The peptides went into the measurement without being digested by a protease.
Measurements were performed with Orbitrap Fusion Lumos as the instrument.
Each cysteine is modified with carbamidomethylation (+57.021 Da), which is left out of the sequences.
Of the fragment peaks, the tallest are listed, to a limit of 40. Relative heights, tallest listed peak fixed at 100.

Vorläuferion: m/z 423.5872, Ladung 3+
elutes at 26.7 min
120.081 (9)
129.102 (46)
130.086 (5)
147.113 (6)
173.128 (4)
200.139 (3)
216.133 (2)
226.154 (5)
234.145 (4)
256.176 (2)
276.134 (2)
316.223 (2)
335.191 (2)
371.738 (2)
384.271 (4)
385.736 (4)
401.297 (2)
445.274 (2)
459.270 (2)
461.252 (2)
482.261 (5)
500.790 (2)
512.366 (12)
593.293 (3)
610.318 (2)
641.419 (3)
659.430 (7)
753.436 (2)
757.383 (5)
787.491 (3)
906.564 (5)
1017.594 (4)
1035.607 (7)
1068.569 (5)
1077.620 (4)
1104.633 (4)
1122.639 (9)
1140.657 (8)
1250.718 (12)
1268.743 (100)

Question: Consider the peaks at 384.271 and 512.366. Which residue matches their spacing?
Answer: A difference of 128.095 is observed; it matches lysine (K), residue mass 128.095.

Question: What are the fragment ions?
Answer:
mz,ion
147.113,y1
234.145,y2
335.191,y3
482.261,y4
610.318,y5
757.383,y6
256.176,b2
384.271,b3
512.366,b4
659.430,b5
787.491,b6
1035.607,b8
1122.639,b9
129.102,y1-H2O
130.086,y1-NH3
216.133,y2-H2O
593.293,y5-NH3
120.081,b2-NH3^2
641.419,b5-H2O
385.736,b6-NH3^2
459.270,b7-NH3^2
1017.594,b8-H2O
1104.633,b9-H2O
1268.743,parent

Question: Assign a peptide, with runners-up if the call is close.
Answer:
1) RVKKFQFTSK (prob. 99%)

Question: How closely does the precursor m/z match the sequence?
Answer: theoretical_mz=423.5873; error=-0.3 ppm.